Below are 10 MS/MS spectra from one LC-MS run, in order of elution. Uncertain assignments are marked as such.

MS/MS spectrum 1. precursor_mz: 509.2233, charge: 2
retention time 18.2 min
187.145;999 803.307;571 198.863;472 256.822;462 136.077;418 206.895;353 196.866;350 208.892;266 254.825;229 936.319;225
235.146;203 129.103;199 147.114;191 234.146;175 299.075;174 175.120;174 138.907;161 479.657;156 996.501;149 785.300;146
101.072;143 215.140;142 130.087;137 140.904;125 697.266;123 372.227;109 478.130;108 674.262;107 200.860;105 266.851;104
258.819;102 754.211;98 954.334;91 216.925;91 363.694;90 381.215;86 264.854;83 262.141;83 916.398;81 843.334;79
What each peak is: 129.10 y1-H2O | 130.09 y1-NH3 | 136.08 imm(Y) | 147.11 y1 | 234.15 y2 | 916.40 y8
Candidate: TSNM(ox)NGYSK, uncertain

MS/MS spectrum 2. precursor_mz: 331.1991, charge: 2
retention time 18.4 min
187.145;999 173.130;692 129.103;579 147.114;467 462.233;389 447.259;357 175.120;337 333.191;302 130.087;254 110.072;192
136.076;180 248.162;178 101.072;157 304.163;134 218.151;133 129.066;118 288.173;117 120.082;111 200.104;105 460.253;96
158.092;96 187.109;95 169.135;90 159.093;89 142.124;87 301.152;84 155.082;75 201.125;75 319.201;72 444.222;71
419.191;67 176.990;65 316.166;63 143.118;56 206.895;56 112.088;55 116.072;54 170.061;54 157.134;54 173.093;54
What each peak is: 129.10 y1-H2O | 130.09 y1-NH3 | 147.11 y1 | 187.11 y4-NH3++ | 187.15 a2 | 200.10 int GAA | 248.16 y2 | 301.15 int GAAT | 319.20 y3 | 447.26 y5
Candidate: TIGAATK, favoured

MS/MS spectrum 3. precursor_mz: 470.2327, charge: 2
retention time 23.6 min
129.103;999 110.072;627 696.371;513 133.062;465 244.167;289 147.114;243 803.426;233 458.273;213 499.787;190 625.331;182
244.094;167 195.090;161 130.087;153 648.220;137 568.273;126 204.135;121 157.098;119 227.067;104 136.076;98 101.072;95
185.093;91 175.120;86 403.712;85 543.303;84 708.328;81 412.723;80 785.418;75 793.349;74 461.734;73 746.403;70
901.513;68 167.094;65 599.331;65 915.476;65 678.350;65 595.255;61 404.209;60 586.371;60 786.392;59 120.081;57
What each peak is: -
Candidate: unidentified

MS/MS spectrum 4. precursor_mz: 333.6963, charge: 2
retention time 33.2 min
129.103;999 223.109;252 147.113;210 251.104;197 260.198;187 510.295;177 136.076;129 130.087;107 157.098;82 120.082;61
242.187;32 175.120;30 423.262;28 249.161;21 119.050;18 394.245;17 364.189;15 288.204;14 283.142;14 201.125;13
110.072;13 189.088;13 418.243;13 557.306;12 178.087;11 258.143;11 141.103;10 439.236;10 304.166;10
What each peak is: -
Candidate: not identified

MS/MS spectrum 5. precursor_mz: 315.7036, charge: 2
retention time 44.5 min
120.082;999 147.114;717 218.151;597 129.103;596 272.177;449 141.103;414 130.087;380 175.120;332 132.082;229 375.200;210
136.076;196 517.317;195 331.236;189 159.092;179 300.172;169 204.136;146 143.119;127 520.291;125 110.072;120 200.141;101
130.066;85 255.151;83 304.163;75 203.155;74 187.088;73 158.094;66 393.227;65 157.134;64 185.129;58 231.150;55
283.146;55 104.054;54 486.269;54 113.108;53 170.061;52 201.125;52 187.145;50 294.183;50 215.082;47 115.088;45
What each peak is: -
Candidate: no peptide assigned

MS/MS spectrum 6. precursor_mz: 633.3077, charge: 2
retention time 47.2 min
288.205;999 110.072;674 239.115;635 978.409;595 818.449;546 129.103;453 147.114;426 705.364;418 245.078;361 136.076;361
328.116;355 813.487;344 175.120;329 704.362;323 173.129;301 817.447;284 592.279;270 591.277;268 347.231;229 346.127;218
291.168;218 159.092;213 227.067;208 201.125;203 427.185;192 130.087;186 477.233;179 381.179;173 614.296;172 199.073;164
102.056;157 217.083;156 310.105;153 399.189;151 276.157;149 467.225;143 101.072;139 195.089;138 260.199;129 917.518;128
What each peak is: -
Candidate: unknown

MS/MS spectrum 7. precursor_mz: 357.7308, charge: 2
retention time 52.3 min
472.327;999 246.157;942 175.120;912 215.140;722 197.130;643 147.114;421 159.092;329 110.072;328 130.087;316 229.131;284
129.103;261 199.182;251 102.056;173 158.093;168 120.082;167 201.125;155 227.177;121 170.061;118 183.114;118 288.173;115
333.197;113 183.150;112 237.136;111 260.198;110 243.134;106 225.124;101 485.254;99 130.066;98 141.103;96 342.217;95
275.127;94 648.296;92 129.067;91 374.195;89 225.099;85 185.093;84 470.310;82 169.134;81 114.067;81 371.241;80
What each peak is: -
Candidate: no confident match

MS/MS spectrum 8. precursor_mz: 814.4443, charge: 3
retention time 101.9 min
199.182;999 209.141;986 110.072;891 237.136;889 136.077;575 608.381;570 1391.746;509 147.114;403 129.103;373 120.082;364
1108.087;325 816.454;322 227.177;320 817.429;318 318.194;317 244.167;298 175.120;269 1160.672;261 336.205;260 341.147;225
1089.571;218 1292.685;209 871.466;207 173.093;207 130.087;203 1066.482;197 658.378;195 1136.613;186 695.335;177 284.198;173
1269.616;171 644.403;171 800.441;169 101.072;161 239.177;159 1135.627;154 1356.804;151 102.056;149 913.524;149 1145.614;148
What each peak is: 101.07 imm(Q) | 110.07 imm(H) | 129.10 y1-H2O | 130.09 y1-NH3 | 136.08 imm(Y) | 147.11 y1 | 199.18 a2 | 227.18 b2 | 244.17 y2 | 284.20 b3 | 608.38 y6 | 1108.09 y22++ | 1160.67 y12 | 1356.80 y14
Candidate: LIGYTQSGQHPVPGLADVPGPLPK, probable
Theoretical neutral mass: 2440.3114 Da | Explained intensity: 44%
Probable co-eluting peptide: HVVFGEVTDGLDIVK (2+), giving 237.14 b2 | 336.21 b3 | 644.40 y6 | 1145.61 y11 | 1269.62 b12 | 1292.69 y12 | 1391.75 y13

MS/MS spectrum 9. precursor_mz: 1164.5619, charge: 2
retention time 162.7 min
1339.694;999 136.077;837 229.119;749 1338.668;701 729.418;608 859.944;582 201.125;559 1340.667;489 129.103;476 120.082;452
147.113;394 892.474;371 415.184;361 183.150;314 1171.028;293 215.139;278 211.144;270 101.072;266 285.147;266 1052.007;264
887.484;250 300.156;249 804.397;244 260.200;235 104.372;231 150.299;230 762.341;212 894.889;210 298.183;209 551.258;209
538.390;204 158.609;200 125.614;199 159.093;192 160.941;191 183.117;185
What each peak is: -
Candidate: no peptide assigned

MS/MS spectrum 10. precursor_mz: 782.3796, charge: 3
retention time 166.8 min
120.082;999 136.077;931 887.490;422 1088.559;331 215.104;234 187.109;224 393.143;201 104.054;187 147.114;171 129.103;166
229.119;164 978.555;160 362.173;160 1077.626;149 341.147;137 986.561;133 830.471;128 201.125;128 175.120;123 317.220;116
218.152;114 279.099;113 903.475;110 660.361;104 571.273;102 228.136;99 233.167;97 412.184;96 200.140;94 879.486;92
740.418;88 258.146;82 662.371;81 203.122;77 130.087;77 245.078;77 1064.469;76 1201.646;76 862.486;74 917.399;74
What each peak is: -
Candidate: no reliable match
A peptide near this m/z would explain some peaks: YDNLPENAFYMVGGIEDVVAK (3+), giving 147.11 y1 | 218.15 y2 | 279.10 b2 | 317.22 y3 | 393.14 b3 | 660.36 y6 | 917.40 b8 | 1064.47 b9

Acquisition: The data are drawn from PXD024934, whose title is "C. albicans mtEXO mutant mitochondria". Sample from Candida albicans. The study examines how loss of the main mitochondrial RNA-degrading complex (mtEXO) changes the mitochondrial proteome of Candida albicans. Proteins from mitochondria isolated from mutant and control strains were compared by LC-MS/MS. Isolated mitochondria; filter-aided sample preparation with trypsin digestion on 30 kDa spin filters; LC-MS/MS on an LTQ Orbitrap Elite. Recorded for this sample: material: isolated mitochondria; extract: FASP trypsin digest. Digestion of the proteins employed trypsin. Measured on LTQ Orbitrap Elite (HCD).